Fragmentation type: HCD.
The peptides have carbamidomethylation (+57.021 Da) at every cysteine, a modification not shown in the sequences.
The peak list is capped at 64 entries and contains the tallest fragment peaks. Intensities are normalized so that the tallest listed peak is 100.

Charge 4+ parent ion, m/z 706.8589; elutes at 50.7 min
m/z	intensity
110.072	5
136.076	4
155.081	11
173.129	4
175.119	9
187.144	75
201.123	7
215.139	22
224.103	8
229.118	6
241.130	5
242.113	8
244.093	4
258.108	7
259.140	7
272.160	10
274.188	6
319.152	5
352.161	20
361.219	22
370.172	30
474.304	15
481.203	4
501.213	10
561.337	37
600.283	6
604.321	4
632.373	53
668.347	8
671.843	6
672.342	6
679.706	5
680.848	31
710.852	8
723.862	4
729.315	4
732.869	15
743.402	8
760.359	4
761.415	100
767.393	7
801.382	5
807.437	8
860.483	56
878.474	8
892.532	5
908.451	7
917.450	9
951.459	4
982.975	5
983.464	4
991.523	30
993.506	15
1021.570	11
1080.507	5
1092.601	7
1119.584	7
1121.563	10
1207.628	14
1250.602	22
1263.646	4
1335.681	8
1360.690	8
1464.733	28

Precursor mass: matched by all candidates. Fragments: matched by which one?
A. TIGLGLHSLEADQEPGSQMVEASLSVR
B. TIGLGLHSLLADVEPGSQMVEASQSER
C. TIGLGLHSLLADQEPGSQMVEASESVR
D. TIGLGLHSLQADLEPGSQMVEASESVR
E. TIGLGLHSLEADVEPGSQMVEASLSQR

A. Matched b and y ions stand at 27 for A, 5 for B, 7 for C, 7 for D and 9 for E.

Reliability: very strong
Assigned peaks: 110.072: imm H | 155.081: int PG | 173.129: int SL-CO | 175.119: y1 | 187.144: a2 | 201.123: int SL | 215.139: b2 | 224.103: int PGS-H2O | 229.118: int VE | 242.113: int PGS | 244.093: int DQ | 258.108: int QE | 272.160: b3 | 274.188: y2 | 361.219: y3 | 370.172: int PGSQ | 474.304: y4 | 501.213: int PGSQM | 561.337: y5 | 600.283: int PGSQMV | 604.321: b12++ | 632.373: y6 | 668.347: b13++ | 671.843: y13-H2O++ | 672.342: y13-NH3++ | 680.848: y13++ | 723.862: b14-H2O++ | 732.869: b14++ | 743.402: y7-H2O | 761.415: y7 | 860.483: y8 | 892.532: b9 | 908.451: y26+++ | 917.450: b18++ | 982.975: b19++ | 991.523: y9 | 1021.570: b10 | 1092.601: b11 | 1119.584: y10 | 1207.628: b12 | 1263.646: y12 | 1335.681: b13 | 1360.690: y13 | 1464.733: b14